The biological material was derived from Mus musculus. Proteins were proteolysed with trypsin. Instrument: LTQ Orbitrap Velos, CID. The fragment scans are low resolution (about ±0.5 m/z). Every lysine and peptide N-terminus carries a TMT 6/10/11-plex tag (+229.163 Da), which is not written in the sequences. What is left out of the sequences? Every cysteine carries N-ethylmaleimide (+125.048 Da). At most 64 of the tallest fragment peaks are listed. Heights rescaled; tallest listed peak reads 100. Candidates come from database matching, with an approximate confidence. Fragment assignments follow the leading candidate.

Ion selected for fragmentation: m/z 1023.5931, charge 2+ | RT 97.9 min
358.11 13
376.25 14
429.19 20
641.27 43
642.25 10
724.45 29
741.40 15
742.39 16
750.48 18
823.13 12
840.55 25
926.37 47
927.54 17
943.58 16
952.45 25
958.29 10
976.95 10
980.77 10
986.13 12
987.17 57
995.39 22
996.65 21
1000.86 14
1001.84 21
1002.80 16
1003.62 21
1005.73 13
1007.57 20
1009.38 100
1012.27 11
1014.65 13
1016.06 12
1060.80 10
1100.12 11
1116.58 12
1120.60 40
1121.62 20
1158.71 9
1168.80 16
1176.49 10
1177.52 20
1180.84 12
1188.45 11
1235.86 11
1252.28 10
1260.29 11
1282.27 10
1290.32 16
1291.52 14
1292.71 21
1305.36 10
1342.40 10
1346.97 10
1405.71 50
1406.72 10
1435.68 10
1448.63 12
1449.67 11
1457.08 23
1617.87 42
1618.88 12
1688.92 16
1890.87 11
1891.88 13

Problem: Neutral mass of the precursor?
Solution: 2045.172 Da, obtained as 2 × (m/z − 1.00728).

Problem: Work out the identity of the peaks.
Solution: 358.11 [b1], 376.25 [y1], 429.19 [b2], 641.27 [b4], 642.25 [b4 iso1], 750.48 [y4], 926.37 [b7], 927.54 [b7 iso1], 1007.57 [y7], 1014.65 [p-18(2+)], 1120.60 [y8], 1121.62 [y8 iso1], 1292.71 [y10], 1405.71 [y11], 1406.72 [y11 iso1], 1617.87 [y13], 1618.88 [y13 iso1], 1688.92 [y14]

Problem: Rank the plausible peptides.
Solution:
- QAPDIGDLGTVNLFK | 99%

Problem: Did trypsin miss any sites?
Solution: No.

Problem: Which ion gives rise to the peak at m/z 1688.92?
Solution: The peak at m/z 1688.92 is y14: the last 14 residues (APDIGDLGTVNLFK), charge 1+.

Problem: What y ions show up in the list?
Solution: y1, y4, y7, y8, y10, y11, y13 and y14.